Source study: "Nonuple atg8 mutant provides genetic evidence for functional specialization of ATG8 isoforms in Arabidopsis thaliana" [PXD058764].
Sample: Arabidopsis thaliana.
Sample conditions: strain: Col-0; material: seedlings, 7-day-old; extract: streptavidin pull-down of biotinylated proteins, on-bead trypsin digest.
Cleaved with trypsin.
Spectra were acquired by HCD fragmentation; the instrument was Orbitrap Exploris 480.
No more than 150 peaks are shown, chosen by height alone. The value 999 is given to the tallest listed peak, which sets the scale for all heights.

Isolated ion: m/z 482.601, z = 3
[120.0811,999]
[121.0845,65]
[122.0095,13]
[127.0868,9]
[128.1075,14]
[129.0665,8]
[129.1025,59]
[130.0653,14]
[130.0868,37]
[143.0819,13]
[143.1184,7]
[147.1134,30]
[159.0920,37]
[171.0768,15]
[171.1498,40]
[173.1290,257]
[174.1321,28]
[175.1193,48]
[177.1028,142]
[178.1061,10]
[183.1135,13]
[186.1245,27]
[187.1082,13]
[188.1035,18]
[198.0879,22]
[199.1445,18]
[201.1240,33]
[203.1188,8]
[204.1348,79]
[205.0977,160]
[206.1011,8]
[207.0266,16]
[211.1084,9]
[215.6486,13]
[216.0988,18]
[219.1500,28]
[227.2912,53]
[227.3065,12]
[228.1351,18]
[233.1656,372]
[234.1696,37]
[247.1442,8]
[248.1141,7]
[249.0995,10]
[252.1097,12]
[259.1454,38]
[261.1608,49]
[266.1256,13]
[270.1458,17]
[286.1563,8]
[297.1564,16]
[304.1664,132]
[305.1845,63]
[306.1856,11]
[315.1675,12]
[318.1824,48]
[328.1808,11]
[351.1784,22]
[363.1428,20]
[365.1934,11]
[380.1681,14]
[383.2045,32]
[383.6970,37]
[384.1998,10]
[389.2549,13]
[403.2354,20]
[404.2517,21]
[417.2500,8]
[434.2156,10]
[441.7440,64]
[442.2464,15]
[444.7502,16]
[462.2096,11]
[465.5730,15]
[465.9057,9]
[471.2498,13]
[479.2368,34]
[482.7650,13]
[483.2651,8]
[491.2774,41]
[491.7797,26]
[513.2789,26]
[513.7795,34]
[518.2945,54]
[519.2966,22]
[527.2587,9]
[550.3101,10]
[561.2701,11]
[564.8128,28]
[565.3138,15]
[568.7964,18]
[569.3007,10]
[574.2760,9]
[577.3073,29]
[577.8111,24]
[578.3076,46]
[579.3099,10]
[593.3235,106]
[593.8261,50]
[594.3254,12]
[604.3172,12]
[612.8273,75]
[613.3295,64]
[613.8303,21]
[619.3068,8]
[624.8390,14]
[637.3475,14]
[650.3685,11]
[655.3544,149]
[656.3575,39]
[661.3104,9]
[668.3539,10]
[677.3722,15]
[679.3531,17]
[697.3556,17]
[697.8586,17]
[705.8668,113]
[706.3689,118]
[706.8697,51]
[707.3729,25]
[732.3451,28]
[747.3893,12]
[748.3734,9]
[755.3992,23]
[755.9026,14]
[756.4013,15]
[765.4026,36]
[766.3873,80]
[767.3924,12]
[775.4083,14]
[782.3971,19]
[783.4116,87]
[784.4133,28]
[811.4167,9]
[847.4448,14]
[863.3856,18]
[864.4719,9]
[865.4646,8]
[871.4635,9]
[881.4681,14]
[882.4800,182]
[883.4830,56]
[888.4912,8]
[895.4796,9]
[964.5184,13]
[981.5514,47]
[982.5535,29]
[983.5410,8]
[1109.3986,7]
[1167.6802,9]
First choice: FLGFVVQHNVTGK
Confidence: very strong
Modified residues: none | Formula: C68H104N18O17 | Theoretical neutral mass: 1444.7827 Da | Matched intensity: 75% | Bonds covered: 11 of 12 | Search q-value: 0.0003 | Measured neutral mass: 1444.781 Da | Specificity: one end was not made by the enzyme
Matched peaks:
120.0811  Imm-F
233.1656  a2
173.1290  int. VT-28
882.4800  y8
205.0977  int. GF
655.3544  y6
177.1028  int. GF-28
304.1664  int. GFV
593.3235  y11^2
783.4116  y7
766.3873  y7-17
204.1348  y2
612.8273  b11-18^2
121.0845  Imm-F isotope
613.3295  b11-18^2 isotope
441.7440  y8^2
305.1845  y3
129.1025  y1-18
883.4830  y8 isotope
518.2945  y5
593.8261  y11^2 isotope
261.1608  b2
318.1824  b3
981.5514  y9
491.2774  y9^2
171.1498  int. VV-28
656.3575  y6 isotope
130.0868  y1-17
234.1696  a2 isotope
383.6970  y7-17^2
765.4026  y7-18
479.2368  int. VQHN
201.1240  int. VT
383.2045  y7-18^2
147.1134  y1
982.5535  y9 isotope
784.4133  y7 isotope
174.1321  int. VT-28 isotope
564.8128  y10^2
219.1500  int. FV-28
186.1245  y2-18
491.7797  y9^2 isotope
519.2966  y5 isotope
351.1784  int. HNV
404.2517  y4
613.8303  b11-18^2 2nd isotope
403.2354  int. GFVV
228.1351  int. VQ
199.1445  int. VV
297.1564  int. NVT-18
442.2464  y8^2 isotope
565.3138  y10^2 isotope
380.1681  int. QHN
637.3475  y6-18
187.1082  y2-17
266.1256  int. QH
183.1135  int. VT-18
964.5184  y9-17
315.1675  int. NVT
252.1097  int. HN
767.3924  y7-17 isotope
594.3254  y11^2 2nd isotope
328.1808  y6^2
365.1934  int. VQH
306.1856  y3 isotope
384.1998  y7-17^2 isotope
178.1061  int. GF-28 isotope
864.4719  y8-18
247.1442  int. FV
206.1011  int. GF isotope
417.2500  int. LGFV